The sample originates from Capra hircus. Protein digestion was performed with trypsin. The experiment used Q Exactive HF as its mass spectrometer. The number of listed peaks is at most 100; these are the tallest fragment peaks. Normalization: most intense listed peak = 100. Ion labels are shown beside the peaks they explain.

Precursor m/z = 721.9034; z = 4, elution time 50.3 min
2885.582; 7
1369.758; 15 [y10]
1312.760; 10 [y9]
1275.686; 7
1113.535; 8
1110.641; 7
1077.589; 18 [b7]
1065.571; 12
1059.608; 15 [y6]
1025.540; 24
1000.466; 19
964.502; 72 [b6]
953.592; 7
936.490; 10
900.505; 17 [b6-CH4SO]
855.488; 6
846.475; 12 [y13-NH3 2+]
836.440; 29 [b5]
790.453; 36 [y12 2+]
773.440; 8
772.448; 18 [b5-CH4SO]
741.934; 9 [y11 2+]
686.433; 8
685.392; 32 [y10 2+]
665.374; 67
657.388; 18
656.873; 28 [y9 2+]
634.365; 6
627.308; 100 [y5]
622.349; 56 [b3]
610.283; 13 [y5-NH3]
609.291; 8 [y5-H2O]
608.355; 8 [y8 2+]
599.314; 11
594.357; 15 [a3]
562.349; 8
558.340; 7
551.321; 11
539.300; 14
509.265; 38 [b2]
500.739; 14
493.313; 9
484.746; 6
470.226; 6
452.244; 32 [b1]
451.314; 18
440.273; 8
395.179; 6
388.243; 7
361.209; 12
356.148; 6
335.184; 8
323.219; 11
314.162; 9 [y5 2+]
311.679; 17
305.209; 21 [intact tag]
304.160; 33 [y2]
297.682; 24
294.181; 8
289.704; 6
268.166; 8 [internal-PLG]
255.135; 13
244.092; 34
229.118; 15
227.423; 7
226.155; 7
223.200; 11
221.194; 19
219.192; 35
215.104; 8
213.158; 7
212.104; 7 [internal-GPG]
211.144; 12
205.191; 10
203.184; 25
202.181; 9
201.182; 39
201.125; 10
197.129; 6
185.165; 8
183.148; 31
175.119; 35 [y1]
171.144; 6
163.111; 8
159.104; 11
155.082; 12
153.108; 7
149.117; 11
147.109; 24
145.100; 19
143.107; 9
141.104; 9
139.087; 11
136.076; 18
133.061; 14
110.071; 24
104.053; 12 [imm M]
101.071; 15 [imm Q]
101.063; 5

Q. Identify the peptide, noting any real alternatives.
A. (+304.21)-M(+15.99)GLVDQLVEPLGPGVK(+304.21)PPEER
Confidence: almost certain, 99%
Other contenders: n/a